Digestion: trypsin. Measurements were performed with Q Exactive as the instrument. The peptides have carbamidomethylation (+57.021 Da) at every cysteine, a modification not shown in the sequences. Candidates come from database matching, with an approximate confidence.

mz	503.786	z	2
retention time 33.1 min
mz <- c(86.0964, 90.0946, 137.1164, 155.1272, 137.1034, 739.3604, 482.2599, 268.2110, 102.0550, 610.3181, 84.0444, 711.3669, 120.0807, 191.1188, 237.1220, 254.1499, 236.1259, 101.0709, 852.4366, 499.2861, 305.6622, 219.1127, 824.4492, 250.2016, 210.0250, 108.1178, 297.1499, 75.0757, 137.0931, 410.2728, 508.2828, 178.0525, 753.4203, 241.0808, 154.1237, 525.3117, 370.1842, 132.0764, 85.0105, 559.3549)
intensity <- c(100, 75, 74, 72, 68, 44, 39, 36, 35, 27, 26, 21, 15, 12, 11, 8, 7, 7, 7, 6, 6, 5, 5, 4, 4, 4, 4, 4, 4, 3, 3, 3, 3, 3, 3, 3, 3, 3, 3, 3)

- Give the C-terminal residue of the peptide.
  Lysine, K.

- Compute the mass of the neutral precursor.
  Neutral mass: 1005.557 Da; formula: (m/z − 1.00728) × 2.

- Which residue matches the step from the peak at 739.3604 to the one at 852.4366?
  Measured gap 113.0762 versus residue mass 113.0841: a match to leucine or isoleucine (L/I).

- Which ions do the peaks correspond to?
  - y1+, 155.13
- y2+, 268.21
- y4+, 525.31
- y6+, 753.42
- b2+, 254.15
- b4+, 482.26
- b5+, 610.32
- b5++, 305.66
- b6+, 739.36
- b6++, 370.18
- b7+, 852.44
- y1-H2O+, 137.12
- y2-H2O+, 250.20
- y4-NH3+, 508.28
- b2-NH3+, 237.12
- b5-NH3++, 297.15
- a6+, 711.37
- a7+, 824.45
- imm E-H2O, 84.04
- imm L/I, 86.10
- imm Q, 101.07
- imm E, 102.06

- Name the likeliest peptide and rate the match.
  SR(+10)LDQELK(+8) [99%]

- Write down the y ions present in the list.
  y1, y2, y4 and y6.

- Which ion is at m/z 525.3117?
  The m/z 525.3117 peak is y4+, meaning the last 4 residues (QELK), charge 1+.